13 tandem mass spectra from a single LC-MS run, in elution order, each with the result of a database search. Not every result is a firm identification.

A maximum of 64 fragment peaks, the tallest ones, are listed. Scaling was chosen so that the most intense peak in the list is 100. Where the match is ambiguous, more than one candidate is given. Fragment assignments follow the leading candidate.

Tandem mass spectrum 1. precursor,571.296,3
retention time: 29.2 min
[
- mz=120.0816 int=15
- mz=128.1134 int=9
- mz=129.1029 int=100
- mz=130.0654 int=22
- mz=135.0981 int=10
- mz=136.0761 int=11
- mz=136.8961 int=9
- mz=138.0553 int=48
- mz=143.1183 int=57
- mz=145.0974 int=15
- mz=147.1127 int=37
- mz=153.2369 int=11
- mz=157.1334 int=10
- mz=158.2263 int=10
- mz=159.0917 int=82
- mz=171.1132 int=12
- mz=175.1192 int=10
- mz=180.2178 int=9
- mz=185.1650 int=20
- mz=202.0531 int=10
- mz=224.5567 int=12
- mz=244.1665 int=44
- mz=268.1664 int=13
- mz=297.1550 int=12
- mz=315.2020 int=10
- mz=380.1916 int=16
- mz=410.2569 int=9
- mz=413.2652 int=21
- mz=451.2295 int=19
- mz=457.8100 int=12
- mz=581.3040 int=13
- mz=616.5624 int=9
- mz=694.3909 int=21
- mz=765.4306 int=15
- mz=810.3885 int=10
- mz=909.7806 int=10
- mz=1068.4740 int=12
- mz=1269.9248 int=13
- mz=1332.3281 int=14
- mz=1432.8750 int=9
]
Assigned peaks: {"y1 +K": 147.11, "y2 +P": 244.17, "y3 +A": 315.20, "y5 +EH": 581.30, "y6 +L": 694.39, "y7 +A": 765.43, "b2 +GL": 171.11, "y1-H2O": 129.10, "a2": 143.12, "int. LEH": 380.19, "int. ALEH": 451.23, "immonium W": 159.09}
Best candidate: GLKEQGM[Oxidation]WALEHAPK as its M+1 isotope
Reliability: 98%

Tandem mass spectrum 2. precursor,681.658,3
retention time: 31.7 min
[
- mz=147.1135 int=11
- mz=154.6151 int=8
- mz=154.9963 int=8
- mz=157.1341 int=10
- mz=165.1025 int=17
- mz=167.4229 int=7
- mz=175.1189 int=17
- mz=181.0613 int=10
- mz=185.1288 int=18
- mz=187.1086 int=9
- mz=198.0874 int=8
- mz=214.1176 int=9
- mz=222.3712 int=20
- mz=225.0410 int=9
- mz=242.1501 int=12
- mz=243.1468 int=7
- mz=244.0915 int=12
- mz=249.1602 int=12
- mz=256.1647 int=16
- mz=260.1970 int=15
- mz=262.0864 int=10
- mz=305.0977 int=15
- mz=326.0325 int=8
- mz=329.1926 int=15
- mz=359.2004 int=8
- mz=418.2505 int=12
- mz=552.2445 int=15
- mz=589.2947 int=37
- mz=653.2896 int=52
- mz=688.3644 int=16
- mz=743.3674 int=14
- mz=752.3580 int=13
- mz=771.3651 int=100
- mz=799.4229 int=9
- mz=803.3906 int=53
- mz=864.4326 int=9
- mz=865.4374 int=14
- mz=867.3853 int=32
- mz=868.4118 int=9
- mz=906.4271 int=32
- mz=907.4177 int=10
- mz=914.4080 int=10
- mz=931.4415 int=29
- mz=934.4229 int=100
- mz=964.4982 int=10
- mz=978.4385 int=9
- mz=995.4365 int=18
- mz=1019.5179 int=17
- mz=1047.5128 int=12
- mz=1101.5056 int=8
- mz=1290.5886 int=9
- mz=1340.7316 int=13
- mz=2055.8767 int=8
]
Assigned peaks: {"y1 +R": 175.12, "y4 +EM[Oxidation]T": 552.24, "y5 +T": 653.29, "y6 +V": 752.36, "y7 +D": 867.39, "y8 +Q": 995.44, "b7": 771.37, "b8 +Y": 934.42, "b9 +I": 1047.51, "b11 +QD": 1290.59, "y3-CH4SO": 359.20, "y5-CH4SO": 589.29, "y6-CH4SO": 688.36, "y7-CH4SO": 803.39, "y8-CH4SO": 931.44, "a7": 743.37, "a8": 906.43, "a9": 1019.52, "int. EGG": 244.09}
Best candidate: LREEGGEYIQDVTEM[Oxidation]TR as its M+1 isotope
Reliability: 99%

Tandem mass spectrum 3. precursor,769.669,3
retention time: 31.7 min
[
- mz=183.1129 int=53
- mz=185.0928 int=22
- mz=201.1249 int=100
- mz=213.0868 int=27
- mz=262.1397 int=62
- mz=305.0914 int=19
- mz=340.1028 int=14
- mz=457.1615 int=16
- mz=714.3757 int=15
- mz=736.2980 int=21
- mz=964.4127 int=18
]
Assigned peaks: {"y2 +DK": 262.14, "y6": 736.30, "y8 +EV": 964.41, "a2": 201.12, "int. PD-CO": 185.09, "int. PD": 213.09}
Best candidate: EVPDEDAEEEAKEVTEEDDK as its M+1 isotope
Reliability: 60%
Alternatives: none of these - 40%

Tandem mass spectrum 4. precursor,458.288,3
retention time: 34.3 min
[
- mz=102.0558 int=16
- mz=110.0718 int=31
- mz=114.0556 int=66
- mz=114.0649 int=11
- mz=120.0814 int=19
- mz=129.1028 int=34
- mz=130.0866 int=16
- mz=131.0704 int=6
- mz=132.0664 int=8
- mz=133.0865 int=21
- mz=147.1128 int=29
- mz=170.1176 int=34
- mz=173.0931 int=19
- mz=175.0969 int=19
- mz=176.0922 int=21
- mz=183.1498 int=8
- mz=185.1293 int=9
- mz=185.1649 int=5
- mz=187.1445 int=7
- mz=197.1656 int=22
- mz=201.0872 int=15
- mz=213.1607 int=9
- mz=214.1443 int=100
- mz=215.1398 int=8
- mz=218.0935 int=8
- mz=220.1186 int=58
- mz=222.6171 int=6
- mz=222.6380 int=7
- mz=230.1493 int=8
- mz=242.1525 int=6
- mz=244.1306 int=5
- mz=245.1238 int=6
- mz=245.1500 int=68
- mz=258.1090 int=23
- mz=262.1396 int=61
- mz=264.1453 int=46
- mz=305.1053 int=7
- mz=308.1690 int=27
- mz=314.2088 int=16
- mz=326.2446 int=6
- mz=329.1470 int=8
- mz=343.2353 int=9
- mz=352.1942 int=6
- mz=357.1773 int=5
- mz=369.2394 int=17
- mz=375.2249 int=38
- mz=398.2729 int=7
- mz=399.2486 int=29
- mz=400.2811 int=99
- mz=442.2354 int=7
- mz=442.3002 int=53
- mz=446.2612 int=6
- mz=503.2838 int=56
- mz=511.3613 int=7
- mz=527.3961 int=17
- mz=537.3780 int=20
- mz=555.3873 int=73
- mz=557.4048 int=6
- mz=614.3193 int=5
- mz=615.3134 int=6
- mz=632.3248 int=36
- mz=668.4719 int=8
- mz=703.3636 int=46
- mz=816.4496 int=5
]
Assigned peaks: {"y1 +K": 147.11, "y2 +D": 262.14, "y3 +L": 375.22, "y4 +A": 446.26, "y5 +G": 503.28, "y6 +E": 632.32, "y7 +A": 703.36, "y8 +I": 816.45, "b2 +KT": 230.15, "b3 +I": 343.24, "b4 +V": 442.30, "b5 +I": 555.39, "b6 +I": 668.47, "y1-H2O": 129.10, "y1-NH3": 130.09, "y2-H2O": 244.13, "y6-H2O": 614.32, "b5-H2O": 537.38, "a5": 527.40, "int. GAL": 242.15, "int. AEG": 258.11, "int. TIV": 314.21, "int. IVI": 326.24, "int. AEGA": 329.15, "int. GALD": 357.18, "immonium E": 102.06}
Best candidate: KTIVIIAEGALDK as its M+2 isotope
Reliability: 90%

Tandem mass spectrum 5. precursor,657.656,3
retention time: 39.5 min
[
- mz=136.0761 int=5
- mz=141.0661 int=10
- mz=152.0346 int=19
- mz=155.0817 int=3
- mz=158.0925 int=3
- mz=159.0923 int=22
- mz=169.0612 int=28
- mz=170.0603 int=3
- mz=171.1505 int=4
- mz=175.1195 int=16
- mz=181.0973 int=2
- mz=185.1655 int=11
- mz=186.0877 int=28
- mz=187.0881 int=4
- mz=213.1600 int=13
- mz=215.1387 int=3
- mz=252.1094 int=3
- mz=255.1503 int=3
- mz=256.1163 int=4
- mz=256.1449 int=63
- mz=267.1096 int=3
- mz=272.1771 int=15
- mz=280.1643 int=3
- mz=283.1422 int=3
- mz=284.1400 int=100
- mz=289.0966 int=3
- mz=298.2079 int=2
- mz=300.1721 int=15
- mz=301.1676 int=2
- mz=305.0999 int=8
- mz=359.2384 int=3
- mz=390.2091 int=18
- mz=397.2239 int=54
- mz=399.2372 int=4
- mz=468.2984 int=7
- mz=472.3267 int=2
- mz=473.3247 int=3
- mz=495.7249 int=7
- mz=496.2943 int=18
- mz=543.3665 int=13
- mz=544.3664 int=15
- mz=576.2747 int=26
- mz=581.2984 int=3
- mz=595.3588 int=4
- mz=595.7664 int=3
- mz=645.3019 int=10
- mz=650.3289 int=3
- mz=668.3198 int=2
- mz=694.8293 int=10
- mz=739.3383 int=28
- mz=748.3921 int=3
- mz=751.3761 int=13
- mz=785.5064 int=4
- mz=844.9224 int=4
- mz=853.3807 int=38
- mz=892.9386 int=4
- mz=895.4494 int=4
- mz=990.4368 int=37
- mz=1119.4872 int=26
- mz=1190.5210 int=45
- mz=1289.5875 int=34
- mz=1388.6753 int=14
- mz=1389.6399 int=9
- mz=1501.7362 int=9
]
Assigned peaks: {"y1 +R": 175.12, "y4 +GSA": 390.21, "y6 +GE": 576.27, "y7 +Y": 739.34, "y8 +N": 853.38, "y9 +H": 990.44, "y9²⁺": 495.72, "y10 +E": 1119.49, "y11 +A": 1190.52, "y11²⁺": 595.77, "y12 +V": 1289.59, "y12²⁺": 645.30, "y13 +V": 1388.68, "y13²⁺": 694.83, "y14 +L": 1501.74, "y14²⁺": 751.38, "y16²⁺ +PW": 892.94, "b2 +GQ": 186.09, "b3 +P": 283.14, "b2-NH3": 169.06, "a2": 158.09, "int. LV-CO": 185.17, "int. LV": 213.16, "int. HN": 252.11, "int. PW-CO": 256.14, "int. EH": 267.11, "int. WL-CO": 272.18, "int. PW": 284.14, "int. WL": 300.17, "int. PWL": 397.22, "int. WLV": 399.24, "int. PWLV": 496.29, "int. PWLVV": 595.36, "immonium Y": 136.08, "immonium W": 159.09}
Best candidate: GQPWLVVAEHNYGEGSAR as its M+1 isotope
Reliability: 99%

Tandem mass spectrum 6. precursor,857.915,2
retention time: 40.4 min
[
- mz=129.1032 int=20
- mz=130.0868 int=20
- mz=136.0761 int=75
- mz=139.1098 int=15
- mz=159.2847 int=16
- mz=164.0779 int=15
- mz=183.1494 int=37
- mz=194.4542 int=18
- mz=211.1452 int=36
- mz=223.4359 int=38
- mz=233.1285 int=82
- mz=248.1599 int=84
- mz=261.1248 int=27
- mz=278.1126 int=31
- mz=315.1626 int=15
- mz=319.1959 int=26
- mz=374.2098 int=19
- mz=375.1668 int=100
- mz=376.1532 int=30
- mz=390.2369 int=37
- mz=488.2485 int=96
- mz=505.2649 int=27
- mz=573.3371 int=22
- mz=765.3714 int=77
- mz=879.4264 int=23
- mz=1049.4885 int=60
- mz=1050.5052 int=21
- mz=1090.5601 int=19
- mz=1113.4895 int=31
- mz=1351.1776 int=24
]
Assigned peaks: {"y2 +TK": 248.16, "y3 +A": 319.20, "y4 +A": 390.24, "y5 +D": 505.26, "y7 +PY": 765.37, "y8 +N": 879.43, "y10 +SM[Oxidation]": 1113.49, "b2 +LP": 211.15, "b3 +Y": 374.21, "b4 +N": 488.25, "y1-H2O": 129.10, "y1-NH3": 130.09, "y10-CH4SO": 1049.49, "a2": 183.15, "int. PY-CO": 233.13, "int. PY": 261.12, "int. YN": 278.11, "int. PYN": 375.17, "int. PYD": 376.15, "immonium Y": 136.08}
Best candidate: LPYNLSM[Oxidation]NPYDAATK as its M+1 isotope
Reliability: 99%

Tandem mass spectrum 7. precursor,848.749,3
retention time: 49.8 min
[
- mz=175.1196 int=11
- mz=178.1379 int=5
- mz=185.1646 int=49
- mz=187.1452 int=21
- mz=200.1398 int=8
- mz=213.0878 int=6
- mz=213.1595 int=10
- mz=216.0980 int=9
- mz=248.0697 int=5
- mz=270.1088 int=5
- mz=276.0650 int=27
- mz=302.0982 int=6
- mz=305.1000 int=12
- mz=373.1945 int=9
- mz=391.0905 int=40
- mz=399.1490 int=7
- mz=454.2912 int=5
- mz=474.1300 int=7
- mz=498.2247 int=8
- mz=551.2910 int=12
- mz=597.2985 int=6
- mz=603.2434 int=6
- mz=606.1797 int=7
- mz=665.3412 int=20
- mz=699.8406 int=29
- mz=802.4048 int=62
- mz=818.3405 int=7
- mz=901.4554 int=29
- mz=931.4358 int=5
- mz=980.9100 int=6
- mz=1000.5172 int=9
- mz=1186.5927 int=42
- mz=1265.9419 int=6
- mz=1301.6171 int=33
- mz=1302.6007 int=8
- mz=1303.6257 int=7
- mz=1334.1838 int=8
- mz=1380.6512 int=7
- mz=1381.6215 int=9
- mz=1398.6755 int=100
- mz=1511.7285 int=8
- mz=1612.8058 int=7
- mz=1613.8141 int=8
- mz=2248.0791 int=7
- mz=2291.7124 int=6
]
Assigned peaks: {"y1 +R": 175.12, "y5": 551.29, "y6 +N": 665.34, "y7 +H": 802.40, "y8 +V": 901.46, "y9 +V": 1000.52, "y11 +GE": 1186.59, "y12 +N[Deamidated]": 1301.62, "y13 +P": 1398.68, "y13²⁺": 699.84, "y15 +TL": 1612.81, "b2 +VL": 213.16, "b3 +C[Carbamidomethyl]": 373.19, "b5 +DD": 603.24, "b7 +TN": 818.34, "b8 +I": 931.44, "y13-H2O": 1380.65, "a2": 185.16, "int. PN[Deamidated]": 213.09, "int. TN": 216.10, "int. C[Carbamidomethyl]D-CO": 248.07, "int. PN[Deamidated]G": 270.11, "int. C[Carbamidomethyl]D": 276.07, "int. N[Deamidated]GE": 302.10, "int. C[Carbamidomethyl]DD": 391.09, "int. PN[Deamidated]GE": 399.15, "y15 isotope": 1613.81}
Best candidate: VLC[Carbamidomethyl]DDTNITLPN[Deamidated]GEVVHNGTAFR as its M+1 isotope
Reliability: 90%

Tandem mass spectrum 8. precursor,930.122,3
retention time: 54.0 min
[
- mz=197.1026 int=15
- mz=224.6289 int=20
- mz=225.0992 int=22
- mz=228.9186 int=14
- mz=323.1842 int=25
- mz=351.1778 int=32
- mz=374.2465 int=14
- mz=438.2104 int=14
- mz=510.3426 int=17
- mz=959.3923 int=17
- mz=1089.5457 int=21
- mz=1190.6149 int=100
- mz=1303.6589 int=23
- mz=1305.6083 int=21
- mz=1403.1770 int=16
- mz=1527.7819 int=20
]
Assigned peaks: {"y4": 510.34, "y9": 1089.55, "y10 +T": 1190.61, "y13 +SHI": 1527.78, "b4": 351.18, "b5 +S": 438.21, "b9": 959.39, "a4": 323.18, "int. HS-CO": 197.10, "int. HS": 225.10}
Best candidate: AAAHSC[Carbamidomethyl]DVFTTVSHITAYESEHLLK as its M+1 isotope
Reliability: 90%

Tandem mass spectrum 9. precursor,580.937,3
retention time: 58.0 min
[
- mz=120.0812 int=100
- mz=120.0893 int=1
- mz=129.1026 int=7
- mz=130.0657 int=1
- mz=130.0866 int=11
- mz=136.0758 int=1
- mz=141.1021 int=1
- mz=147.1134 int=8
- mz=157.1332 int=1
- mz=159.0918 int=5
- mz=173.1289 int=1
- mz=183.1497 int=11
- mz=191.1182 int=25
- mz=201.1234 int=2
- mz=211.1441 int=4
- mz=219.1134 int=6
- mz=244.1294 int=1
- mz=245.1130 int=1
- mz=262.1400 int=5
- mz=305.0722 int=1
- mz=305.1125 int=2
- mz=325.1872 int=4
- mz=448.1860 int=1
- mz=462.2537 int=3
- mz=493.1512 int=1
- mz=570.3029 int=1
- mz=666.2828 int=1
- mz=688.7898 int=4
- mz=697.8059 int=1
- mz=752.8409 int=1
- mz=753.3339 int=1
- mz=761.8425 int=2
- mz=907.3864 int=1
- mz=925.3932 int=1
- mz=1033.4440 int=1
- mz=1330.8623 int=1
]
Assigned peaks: {"y1 +K": 147.11, "y2 +D": 262.14, "y4 +SL": 462.25, "y8": 925.39, "y13²⁺": 761.84, "b2 +FA": 219.11, "y1-H2O": 129.10, "y1-NH3": 130.09, "y2-H2O": 244.13, "y2-NH3": 245.11, "y8-H2O": 907.39, "y13-H2O²⁺": 752.84, "y13-NH3²⁺": 753.33, "a2": 191.12, "int. SL-CO": 173.13, "int. PL-CO": 183.15, "int. SL": 201.12, "int. PL": 211.14, "int. PLN": 325.19, "immonium F": 120.08, "immonium W": 159.09}
Best candidate: FAPLNSWPDNVSLDK with a calcium ion in place of two protons (+37.947 Da) (unlocalised)
Reliability: 40%
Alternatives: none of these - 60%

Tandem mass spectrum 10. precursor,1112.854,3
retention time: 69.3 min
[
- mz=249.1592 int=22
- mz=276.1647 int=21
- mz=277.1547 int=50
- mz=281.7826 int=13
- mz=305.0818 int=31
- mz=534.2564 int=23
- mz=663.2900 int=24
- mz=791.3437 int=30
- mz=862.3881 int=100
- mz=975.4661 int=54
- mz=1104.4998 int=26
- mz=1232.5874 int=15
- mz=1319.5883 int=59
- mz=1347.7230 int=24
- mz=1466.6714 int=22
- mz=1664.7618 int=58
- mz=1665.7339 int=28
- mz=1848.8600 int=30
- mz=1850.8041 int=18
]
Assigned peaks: {"y2 +TR": 276.16, "y4 +EE": 534.26, "y5 +E": 663.29, "y6 +Q": 791.34, "y7 +A": 862.39, "y8 +L": 975.47, "y9 +E": 1104.50, "y10 +Q": 1232.59, "y11 +S": 1319.59, "y12 +F": 1466.67, "y14 +PT": 1664.76, "y16 +PS": 1848.86, "b2 +YL": 277.15, "a2": 249.16}
Best candidate: YLVNDNTLSFTM[Oxidation]APSPTFSQELAQEEETR as its M+2 isotope
Reliability: 55%
Alternatives: YLVN[Deamidated]DNTLSFTM[Oxidation]APSPTFSQELAQEEETR as its M+1 isotope - 20%; YLVNDN[Deamidated]TLSFTM[Oxidation]APSPTFSQELAQEEETR as its M+1 isotope - 15%

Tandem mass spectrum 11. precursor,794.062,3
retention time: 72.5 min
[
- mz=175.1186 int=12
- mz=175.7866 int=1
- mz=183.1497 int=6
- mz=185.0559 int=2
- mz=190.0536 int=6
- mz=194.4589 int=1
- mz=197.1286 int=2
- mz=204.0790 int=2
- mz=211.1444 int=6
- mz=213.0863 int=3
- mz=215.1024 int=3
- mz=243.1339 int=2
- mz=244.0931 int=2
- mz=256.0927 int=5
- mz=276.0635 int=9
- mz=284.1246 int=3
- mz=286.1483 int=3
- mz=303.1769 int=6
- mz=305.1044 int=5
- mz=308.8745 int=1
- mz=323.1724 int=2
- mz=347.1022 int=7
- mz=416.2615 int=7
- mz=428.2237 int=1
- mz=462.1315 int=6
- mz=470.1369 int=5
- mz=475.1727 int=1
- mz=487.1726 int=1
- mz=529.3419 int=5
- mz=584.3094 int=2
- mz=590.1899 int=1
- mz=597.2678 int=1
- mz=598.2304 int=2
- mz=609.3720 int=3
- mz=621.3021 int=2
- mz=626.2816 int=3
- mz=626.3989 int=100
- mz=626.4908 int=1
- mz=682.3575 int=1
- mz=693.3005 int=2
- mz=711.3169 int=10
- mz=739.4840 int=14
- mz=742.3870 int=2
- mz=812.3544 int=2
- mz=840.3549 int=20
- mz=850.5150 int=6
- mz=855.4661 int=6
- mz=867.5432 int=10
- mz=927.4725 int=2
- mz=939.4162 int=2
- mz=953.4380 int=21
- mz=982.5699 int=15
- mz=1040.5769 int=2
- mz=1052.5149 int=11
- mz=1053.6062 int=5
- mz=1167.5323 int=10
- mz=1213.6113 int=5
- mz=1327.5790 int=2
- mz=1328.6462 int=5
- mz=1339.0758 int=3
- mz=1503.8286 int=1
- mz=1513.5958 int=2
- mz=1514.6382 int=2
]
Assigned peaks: {"y1 +R": 175.12, "y2 +Q": 303.18, "y3 +L": 416.26, "y4 +L": 529.34, "y5 +P": 626.40, "y6 +L": 739.48, "y7 +Q": 867.54, "y8 +D": 982.57, "y9 +A": 1053.61, "y11 +DC[Carbamidomethyl]": 1328.65, "b5": 470.14, "b6 +K": 598.23, "b7 +I": 711.32, "b8 +E": 840.35, "b9 +I": 953.44, "b10 +V": 1052.51, "b11 +D": 1167.53, "b12 +C[Carbamidomethyl]": 1327.58, "y2-NH3": 286.15, "y5-NH3": 609.37, "y7-NH3": 850.52, "b7-H2O": 693.30, "b15-H2O²⁺": 812.35, "int. LP-CO": 183.15, "int. LP": 211.14, "int. PD": 213.09, "int. VD": 215.10, "int. IE": 243.13, "int. DQ": 244.09, "int. DC[Carbamidomethyl]": 276.06, "int. DC[Carbamidomethyl]A": 347.10, "int. DC[Carbamidomethyl]AD": 462.13}
Best candidate: C[Pyro-carbamidomethyl]GGPDKIEIVDC[Carbamidomethyl]ADQLPLLQR
Reliability: 70%
Alternatives: none of these - 30%

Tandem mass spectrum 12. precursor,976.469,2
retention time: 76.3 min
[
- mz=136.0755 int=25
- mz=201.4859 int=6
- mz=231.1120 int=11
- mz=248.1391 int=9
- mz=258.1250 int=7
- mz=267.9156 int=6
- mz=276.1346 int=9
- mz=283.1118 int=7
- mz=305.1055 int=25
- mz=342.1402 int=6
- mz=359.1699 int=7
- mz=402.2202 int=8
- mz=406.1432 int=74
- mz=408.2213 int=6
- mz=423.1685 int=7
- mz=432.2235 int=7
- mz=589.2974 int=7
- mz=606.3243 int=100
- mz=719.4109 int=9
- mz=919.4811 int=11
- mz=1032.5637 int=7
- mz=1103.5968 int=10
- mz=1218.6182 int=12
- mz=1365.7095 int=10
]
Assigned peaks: {"y3 +NFK": 408.22, "y5 +PT": 606.32, "y6 +L": 719.41, "y8 +EA": 919.48, "y9 +L": 1032.56, "y10 +A": 1103.60, "y11 +D": 1218.62, "y12 +F": 1365.71, "b2 +QF": 276.13, "b3 +M[Oxidation]": 423.17, "y5-NH3": 589.30, "b2-H2O": 258.13, "b3-CH4SO": 359.17, "b3-NH3": 406.14, "a2": 248.14, "immonium Y": 136.08}
Best candidate: QFM[Oxidation]YFDALEALPTNFK as its M+1 isotope
Reliability: 99%

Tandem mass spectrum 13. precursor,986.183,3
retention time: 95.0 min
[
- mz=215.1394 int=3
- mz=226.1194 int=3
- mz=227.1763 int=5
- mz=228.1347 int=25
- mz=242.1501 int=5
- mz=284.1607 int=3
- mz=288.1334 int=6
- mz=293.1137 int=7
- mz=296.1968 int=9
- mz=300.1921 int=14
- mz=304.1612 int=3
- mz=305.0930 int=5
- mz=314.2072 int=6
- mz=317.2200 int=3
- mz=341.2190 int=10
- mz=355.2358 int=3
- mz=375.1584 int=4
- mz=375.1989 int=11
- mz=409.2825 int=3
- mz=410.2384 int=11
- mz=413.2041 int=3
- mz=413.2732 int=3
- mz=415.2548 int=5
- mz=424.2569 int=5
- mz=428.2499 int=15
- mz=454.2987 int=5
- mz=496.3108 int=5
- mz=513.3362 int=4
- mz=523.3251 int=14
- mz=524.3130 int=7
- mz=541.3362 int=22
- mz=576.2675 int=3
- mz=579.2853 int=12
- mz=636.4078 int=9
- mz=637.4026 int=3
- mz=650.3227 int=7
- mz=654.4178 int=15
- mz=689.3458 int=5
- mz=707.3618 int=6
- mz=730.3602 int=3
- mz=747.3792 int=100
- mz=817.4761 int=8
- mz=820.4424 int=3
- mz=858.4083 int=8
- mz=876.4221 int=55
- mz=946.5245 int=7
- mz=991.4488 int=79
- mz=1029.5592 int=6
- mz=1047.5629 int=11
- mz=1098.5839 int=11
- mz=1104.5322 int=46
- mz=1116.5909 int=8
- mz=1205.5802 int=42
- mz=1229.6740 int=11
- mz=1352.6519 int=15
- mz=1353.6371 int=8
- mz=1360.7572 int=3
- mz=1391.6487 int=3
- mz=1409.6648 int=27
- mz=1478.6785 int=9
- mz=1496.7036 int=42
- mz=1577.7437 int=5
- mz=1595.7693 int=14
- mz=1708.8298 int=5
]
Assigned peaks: {"y2 +ER": 304.16, "y3 +A": 375.20, "y5 +GF": 579.29, "y6 +A": 650.32, "y7 +P": 747.38, "y8 +E": 876.42, "y9 +D": 991.45, "y10 +I": 1104.53, "y11 +T": 1205.58, "y12 +F": 1352.65, "y13 +G": 1409.66, "y14 +S": 1496.70, "y15 +V": 1595.77, "b3 +SIV": 300.19, "b4 +Q": 428.25, "b5 +L": 541.34, "b6 +L": 654.42, "b7 +Y": 817.48, "b8 +E": 946.52, "b9 +T": 1047.56, "y8-H2O": 858.41, "y13-H2O": 1391.65, "y14-H2O": 1478.68, "b4-H2O": 410.24, "b5-H2O": 523.33, "b5-NH3": 524.31, "b6-H2O": 636.41, "b9-H2O": 1029.56, "b10-H2O": 1116.59, "b11-H2O": 1229.67, "a5": 513.34, "int. TI": 215.14, "int. PAG": 226.12, "int. LL": 227.18, "int. VQ": 228.13, "int. QL": 242.15, "int. YE": 293.11, "int. SLL-H2O": 296.20, "int. SLL": 314.21, "int. IVQ": 341.22, "int. QLL": 355.24, "int. SLLV": 413.27, "int. TSLL": 415.25, "int. IVQL": 454.30}
Best candidate: SIVQLLYETSLLVSGFTIDEPAGFAER as its M+1 isotope
Reliability: 99%

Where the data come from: The biological material was derived from Sordaria macrospora. Experimental condition: genotype: wild type; medium: SWG medium. Digestion protease: trypsin. The mass spectrometer used was Q Exactive HF, with HCD as the fragmentation method.